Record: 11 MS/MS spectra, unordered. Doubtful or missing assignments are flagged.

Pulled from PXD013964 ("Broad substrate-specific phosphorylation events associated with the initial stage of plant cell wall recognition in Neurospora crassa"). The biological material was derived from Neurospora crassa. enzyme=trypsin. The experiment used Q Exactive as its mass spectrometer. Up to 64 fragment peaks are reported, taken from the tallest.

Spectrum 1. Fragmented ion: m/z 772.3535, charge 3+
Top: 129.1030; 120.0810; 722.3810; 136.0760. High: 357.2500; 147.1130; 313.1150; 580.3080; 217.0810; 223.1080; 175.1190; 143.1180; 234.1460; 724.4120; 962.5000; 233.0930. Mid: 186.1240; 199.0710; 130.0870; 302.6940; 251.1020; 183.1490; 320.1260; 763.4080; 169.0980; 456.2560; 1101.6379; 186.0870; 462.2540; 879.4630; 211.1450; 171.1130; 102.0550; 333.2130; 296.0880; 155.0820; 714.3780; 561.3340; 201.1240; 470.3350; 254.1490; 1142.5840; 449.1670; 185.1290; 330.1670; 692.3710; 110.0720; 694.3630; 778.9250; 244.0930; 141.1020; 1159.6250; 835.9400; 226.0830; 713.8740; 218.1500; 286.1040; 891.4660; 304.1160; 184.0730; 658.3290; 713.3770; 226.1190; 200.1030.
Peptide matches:
1. NES[Phospho]FSNIGQVPMFATRPPSR	0.90
Interpreted peaks:
y(1) 175.1190
y(4) 456.2560
y(10)++ 580.3080
y(13)++ 722.3810
y(14)++ 778.9250
y(15)++ 835.9400
y(16)++ 879.4630
b(2) 244.0930
y(10)-NH3 1142.5840
y(13)-H2O++ 713.3770
y(13)-NH3++ 713.8740
b(2)-H2O 226.0830
b(3)-H3PO4 313.1150
E immonium 102.0550
F immonium 120.0810
y(13)-NH3++ isotope 714.3780

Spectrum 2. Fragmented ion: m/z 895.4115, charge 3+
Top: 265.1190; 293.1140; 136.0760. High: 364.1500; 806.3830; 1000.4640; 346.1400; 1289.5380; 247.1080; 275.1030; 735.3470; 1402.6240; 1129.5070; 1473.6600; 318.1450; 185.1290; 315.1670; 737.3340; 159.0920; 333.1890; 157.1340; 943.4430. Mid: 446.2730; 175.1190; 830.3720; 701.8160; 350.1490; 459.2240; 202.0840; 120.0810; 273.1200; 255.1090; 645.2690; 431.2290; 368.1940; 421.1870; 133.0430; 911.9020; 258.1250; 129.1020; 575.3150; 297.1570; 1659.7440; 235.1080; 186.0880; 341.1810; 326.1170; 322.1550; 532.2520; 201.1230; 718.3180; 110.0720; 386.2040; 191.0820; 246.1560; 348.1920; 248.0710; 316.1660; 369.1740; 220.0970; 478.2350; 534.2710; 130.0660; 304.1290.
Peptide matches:
1. EYALANSLYWALC[Carbamidomethyl]EGHAC[Carbamidomethyl]EISAR	0.99
Interpreted peaks:
y(1) 175.1190
y(2) 246.1560
y(3) 333.1890
y(4) 446.2730
y(5) 575.3150
y(6) 735.3470
y(7) 806.3830
y(8) 943.4430
y(9) 1000.4640
y(10) 1129.5070
y(11) 1289.5380
y(11)++ 645.2690
y(12) 1402.6240
y(12)++ 701.8160
y(13) 1473.6600
y(13)++ 737.3340
y(14) 1659.7440
y(14)++ 830.3720
y(15)++ 911.9020
b(2) 293.1140
b(3) 364.1500
y(3)-NH3 316.1660
y(6)-NH3 718.3180
b(2)-H2O 275.1030
b(3)-H2O 346.1400
b(4)-H2O 459.2240
a(2) 265.1190
internal AL-CO 157.1340
internal AL 185.1290
internal AN 186.0880
internal SL 201.1230
internal NS 202.0840
internal YA 235.1080
internal ANS-H2O 255.1090
internal WA 258.1250
internal ANS 273.1200
internal NSL-H2O 297.1570
internal NSL 315.1670
internal YW-CO 322.1550
internal YAL 348.1920
internal YW 350.1490
internal LANS 386.2040
internal YWA 421.1870
internal LYWA 534.2710
H immonium 110.0720
C(cam) immonium 133.0430
Y immonium 136.0760
W immonium 159.0920

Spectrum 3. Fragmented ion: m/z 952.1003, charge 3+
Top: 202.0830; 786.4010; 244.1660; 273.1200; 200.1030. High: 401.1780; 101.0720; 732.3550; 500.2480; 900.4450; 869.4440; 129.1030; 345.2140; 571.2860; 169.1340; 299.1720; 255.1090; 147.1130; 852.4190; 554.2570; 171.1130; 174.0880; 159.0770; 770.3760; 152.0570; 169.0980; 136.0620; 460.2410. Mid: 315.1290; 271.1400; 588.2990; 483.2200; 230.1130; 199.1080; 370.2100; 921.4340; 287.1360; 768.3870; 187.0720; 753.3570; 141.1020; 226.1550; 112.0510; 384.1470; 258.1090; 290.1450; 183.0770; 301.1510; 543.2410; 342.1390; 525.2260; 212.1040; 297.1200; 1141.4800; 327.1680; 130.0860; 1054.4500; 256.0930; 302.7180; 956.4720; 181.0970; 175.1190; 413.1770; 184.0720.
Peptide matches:
1. NSAQVAQAVSNASAAQTNSST[Phospho]PTQDTPK	0.70
2. NSAQVAQAVSNASAAQTNSS[Phospho]TPTQDTPK	0.25
Interpreted peaks, taking the likeliest candidate:
y(1) 147.1130
y(2) 244.1660
y(3) 345.2140
y(4) 460.2410
y(5) 588.2990
y(7) 786.4010
y(9) 1054.4500
y(10) 1141.4800
b(2) 202.0830
b(3) 273.1200
b(4) 401.1780
b(5) 500.2480
b(6) 571.2860
b(8) 770.3760
b(9) 869.4440
b(10) 956.4720
y(1)-H2O 129.1030
y(1)-NH3 130.0860
y(2)-H2O 226.1550
y(7)-H2O 768.3870
b(2)-H2O 184.0720
b(3)-H2O 255.1090
b(3)-NH3 256.0930
b(5)-NH3 483.2200
b(6)-NH3 554.2570
b(8)-NH3 753.3570
b(9)-NH3 852.4190
a(2) 174.0880
internal SA 159.0770
internal VA 171.1130
internal PT-H2O 181.0970
internal PT 199.1080
internal AQ 200.1030
internal QT-H2O 212.1040
internal QT 230.1130
internal AQA 271.1400
internal SAQ 287.1360
internal AQV 299.1720
internal VSN 301.1510
internal PTQ 327.1680
internal AQVA 370.2100
internal PTQDT 543.2410
Q immonium 101.0720

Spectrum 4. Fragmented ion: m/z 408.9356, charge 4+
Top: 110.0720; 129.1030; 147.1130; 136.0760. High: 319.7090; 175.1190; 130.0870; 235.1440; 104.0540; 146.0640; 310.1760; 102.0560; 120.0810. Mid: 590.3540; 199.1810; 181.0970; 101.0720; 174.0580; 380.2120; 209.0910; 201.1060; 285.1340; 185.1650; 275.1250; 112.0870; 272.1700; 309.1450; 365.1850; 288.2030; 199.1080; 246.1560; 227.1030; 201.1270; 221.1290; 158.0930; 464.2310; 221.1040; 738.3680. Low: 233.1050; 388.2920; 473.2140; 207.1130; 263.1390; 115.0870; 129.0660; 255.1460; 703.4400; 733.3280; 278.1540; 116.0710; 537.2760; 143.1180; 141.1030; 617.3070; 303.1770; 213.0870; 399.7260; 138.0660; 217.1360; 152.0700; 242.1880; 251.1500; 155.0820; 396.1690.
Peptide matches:
1. [Acetyl]-MEPETQHHHVSMK	0.98
Interpreted peaks:
y(1) 147.1130
y(2) 278.1540
y(3) 365.1850
y(5)+++ 201.1060
y(6) 738.3680
b(1) 174.0580
y(1)-H2O 129.1030
y(1)-NH3 130.0870
a(1) 146.0640
Q immonium 101.0720
E immonium 102.0560
M immonium 104.0540
H immonium 110.0720

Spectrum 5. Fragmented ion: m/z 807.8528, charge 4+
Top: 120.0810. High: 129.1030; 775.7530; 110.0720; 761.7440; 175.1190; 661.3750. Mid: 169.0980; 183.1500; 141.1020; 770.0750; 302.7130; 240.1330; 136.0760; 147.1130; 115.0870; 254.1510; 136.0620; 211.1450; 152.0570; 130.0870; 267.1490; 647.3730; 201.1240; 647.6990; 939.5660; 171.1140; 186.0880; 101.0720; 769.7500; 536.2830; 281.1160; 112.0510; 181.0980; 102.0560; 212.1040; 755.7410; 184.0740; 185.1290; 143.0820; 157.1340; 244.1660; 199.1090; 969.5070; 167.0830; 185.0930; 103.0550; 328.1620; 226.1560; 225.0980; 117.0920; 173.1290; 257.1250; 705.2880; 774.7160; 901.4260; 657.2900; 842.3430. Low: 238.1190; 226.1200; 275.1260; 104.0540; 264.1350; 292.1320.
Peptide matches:
1. APSHWDSAVHHDS[Phospho]PLPTPTTATHDDDANR	0.20
2. APSHWDSAVHHDSPLPT[Phospho]PTTATHDDDANR	0.20
3. APS[Phospho]HWDSAVHHDSPLPTPTTATHDDDANR	0.10
4. APSHWDS[Phospho]AVHHDSPLPTPTTATHDDDANR	0.05
5. another sequence or form	0.45
Interpreted peaks, taking the likeliest candidate:
y(1) 175.1190
y(4)++ 238.1190
y(6) 705.2880
y(7) 842.3430
y(12)++ 657.2900
b(2) 169.0980
a(2) 141.1020
H immonium 110.0720

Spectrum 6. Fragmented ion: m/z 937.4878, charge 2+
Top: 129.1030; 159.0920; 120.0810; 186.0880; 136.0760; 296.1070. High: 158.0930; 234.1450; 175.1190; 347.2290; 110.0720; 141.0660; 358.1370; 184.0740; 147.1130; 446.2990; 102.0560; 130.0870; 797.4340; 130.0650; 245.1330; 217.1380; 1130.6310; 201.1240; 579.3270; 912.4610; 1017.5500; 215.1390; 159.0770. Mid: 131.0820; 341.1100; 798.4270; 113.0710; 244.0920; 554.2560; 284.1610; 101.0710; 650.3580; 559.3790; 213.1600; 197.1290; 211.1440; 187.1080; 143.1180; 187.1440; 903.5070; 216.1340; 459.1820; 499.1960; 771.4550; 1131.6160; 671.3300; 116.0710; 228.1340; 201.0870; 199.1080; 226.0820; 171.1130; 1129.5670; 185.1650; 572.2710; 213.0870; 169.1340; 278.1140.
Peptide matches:
1. NAGDWSLLNDQTLVLSK	0.99
Interpreted peaks:
y(1) 147.1130
y(2) 234.1450
y(3) 347.2290
y(4) 446.2990
y(5) 559.3790
y(8) 903.5070
y(9) 1017.5500
y(10) 1130.6310
b(2) 186.0880
b(4) 358.1370
y(1)-H2O 129.1030
y(1)-NH3 130.0870
y(2)-H2O 216.1340
y(7)-NH3 771.4550
b(3)-NH3 226.0820
b(4)-NH3 341.1100
a(2) 158.0930
internal AGD 244.0920
internal NDQT 459.1820
Q immonium 101.0710
W immonium 159.0920

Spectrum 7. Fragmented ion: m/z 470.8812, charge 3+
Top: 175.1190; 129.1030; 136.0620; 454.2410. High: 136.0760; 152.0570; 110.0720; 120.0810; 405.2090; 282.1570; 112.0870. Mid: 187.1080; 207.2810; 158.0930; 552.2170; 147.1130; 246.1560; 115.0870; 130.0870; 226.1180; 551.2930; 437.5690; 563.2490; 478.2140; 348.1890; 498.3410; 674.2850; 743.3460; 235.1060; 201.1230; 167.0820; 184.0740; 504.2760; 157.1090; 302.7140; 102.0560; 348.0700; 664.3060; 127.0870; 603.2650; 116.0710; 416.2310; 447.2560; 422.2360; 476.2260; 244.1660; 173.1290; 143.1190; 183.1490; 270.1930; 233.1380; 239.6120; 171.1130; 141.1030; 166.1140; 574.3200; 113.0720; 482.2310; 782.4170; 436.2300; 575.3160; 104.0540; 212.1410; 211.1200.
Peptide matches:
1. RLS[Phospho]DPPTSWDR isolated at M+1	0.85
2. another sequence or form	0.15
Interpreted peaks:
y(1) 175.1190
y(3) 476.2260
y(5) 664.3060
b(2) 270.1930
b(4) 552.2170
y(1)-H2O 157.1090
y(1)-NH3 158.0930
y(6)-H2O 743.3460
y(8)-H2O++ 478.2140
b(2)-NH3++ 127.0870
b(4)-H3PO4 454.2410
b(5)-H3PO4 551.2930
R-NH3 immonium 112.0870

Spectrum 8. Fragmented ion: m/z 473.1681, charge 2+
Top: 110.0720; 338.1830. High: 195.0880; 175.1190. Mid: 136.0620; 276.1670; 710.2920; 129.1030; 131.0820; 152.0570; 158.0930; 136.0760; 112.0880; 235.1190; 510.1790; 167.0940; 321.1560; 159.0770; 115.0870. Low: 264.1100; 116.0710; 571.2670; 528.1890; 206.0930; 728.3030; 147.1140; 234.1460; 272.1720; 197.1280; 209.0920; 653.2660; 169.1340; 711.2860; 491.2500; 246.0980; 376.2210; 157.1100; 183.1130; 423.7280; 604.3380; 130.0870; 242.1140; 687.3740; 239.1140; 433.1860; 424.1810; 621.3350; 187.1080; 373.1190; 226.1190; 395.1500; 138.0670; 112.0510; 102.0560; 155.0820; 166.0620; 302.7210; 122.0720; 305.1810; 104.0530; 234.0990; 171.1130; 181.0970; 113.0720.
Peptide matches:
1. HGS[Phospho]MDYR	0.99
Interpreted peaks:
y(1) 175.1190
y(2) 338.1830
b(2) 195.0880
y(1)-H2O 157.1100
y(1)-NH3 158.0930
y(2)-NH3 321.1560
y(5)-H3PO4 653.2660
y(6)-H3PO4 710.2920
b(3)-H3PO4 264.1100
b(4)-H3PO4 395.1500
b(5)-H3PO4 510.1790
a(2) 167.0940
parent-H3PO4++ 424.1810
M immonium 104.0530
H immonium 110.0720
R-NH3 immonium 112.0880
Y immonium 136.0760

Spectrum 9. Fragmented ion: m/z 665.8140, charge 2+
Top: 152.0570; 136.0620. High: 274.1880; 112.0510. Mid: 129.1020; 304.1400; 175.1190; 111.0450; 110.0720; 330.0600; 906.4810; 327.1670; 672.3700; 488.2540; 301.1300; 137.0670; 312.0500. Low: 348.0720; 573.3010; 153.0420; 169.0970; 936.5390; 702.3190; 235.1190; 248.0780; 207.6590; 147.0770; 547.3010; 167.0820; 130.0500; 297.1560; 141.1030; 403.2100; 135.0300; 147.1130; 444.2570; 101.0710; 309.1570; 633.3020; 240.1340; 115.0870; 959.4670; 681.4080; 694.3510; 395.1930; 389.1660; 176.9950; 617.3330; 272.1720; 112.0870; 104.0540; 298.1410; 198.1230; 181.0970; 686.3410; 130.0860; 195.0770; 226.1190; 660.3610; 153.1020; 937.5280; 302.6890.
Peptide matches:
1. [Acetyl]-SKS[Phospho]PHVSPDVR	0.99
Interpreted peaks:
y(1) 175.1190
y(2) 274.1880
y(5) 573.3010
y(6) 672.3700
y(8) 906.4810
b(1) 130.0500
y(9)-H3PO4++ 488.2540
b(2)-H2O 240.1340
b(3)-H3PO4 327.1670
b(9)-H3PO4 959.4670
internal PHVSPD 633.3020
H immonium 110.0720
R-NH3 immonium 112.0870

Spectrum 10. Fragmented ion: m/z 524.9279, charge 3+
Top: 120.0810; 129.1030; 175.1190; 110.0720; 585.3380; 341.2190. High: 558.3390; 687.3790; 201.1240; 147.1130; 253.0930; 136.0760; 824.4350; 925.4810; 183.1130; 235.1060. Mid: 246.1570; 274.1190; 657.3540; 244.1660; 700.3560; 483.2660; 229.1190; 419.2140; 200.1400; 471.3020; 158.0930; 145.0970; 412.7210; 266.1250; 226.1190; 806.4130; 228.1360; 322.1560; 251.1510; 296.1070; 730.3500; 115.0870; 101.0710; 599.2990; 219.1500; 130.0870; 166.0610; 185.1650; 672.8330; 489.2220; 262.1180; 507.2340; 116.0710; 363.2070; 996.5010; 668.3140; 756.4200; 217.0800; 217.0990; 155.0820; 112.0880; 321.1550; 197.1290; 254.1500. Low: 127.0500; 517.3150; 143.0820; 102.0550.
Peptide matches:
1. IDFNSATHESPAKR	0.99
Interpreted peaks:
y(1) 175.1190
y(4) 471.3020
y(5) 558.3390
y(6) 687.3790
y(7) 824.4350
y(7)++ 412.7210
y(8) 925.4810
y(11)++ 599.2990
y(12)++ 672.8330
y(13)++ 730.3500
b(2) 229.1190
y(1)-NH3 158.0930
y(7)-H2O 806.4130
a(2) 201.1240
internal AK 200.1400
internal ES 217.0800
internal FN 262.1180
E immonium 102.0550
H immonium 110.0720
R-NH3 immonium 112.0880
F immonium 120.0810

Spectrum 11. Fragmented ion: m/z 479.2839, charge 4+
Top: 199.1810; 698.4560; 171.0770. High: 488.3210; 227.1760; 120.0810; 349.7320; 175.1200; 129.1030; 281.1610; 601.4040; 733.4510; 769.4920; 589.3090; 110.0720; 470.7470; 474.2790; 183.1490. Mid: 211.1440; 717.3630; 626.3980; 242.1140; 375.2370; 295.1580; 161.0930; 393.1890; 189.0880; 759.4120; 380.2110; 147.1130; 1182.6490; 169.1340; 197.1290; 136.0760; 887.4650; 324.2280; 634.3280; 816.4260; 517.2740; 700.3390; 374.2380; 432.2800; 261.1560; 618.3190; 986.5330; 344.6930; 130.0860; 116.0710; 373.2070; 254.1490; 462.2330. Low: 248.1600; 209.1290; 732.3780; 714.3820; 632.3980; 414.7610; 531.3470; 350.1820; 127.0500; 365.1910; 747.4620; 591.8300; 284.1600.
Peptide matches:
1. LILPGTHPVVAVQDGNKR	0.90
Interpreted peaks:
y(1) 175.1200
y(3)++ 209.1290
y(4) 474.2790
y(5) 589.3090
y(5)++ 295.1580
y(6) 717.3630
y(7) 816.4260
y(8) 887.4650
y(9) 986.5330
y(11) 1182.6490
y(11)++ 591.8300
b(2) 227.1760
y(6)-NH3 700.3390
y(6)-H2O++ 350.1820
a(2) 199.1810
internal ILP 324.2280
internal PGTH 393.1890
H immonium 110.0720